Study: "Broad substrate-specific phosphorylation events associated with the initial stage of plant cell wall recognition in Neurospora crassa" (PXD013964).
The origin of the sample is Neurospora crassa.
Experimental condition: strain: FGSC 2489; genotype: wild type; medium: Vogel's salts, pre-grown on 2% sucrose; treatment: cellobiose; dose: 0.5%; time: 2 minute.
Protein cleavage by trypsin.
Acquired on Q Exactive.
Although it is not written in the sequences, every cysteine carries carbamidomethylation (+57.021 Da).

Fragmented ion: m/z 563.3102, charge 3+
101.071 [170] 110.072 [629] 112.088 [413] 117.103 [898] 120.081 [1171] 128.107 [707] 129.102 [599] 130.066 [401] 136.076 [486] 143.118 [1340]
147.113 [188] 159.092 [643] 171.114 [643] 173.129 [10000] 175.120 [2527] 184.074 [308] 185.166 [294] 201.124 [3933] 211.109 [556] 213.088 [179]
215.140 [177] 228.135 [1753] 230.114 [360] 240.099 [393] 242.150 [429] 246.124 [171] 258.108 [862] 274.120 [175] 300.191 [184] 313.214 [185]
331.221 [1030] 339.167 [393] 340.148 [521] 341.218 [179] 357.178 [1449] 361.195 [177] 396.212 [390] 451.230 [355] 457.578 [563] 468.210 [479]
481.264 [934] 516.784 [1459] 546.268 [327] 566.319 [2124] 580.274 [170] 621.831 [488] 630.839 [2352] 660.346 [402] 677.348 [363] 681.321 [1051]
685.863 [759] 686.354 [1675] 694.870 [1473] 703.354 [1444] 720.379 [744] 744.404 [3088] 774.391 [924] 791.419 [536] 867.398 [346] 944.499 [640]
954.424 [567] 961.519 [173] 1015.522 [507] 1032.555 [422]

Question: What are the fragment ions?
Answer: immonium Q at 101.071, immonium R-NH3 at 112.088, immonium Y at 136.076, int VA-CO at 143.118, int VA at 171.114, a2 at 173.129, y1 at 175.120, b2 at 201.124, int VQ at 228.135, int QE-CO at 230.114, int QE-H2O at 240.099, int AGL at 242.150, int QE at 258.108, b3 at 300.191, y2 at 331.221, int VQE-H2O at 339.167, int IVQ at 341.218, int VQE at 357.178, y6^2 at 396.212, y8^2 at 481.264, y9^2 at 516.784, int PYER at 546.268, y10^2 at 566.319, y11-H2O^2 at 621.831, y11^2 at 630.839, y12-H2O^2 at 685.863, y12-NH3^2 at 686.354, y12^2 at 694.870, y5-NH3 at 703.354, y5 at 720.379, y13^2 at 744.404, y6-NH3 at 774.391, y6 at 791.419, y8-NH3 at 944.499, y8 at 961.519, y9 at 1032.555

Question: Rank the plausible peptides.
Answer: SIVQEVAGLAPYERR
P(correct): 0.99

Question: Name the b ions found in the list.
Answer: b2 and b3.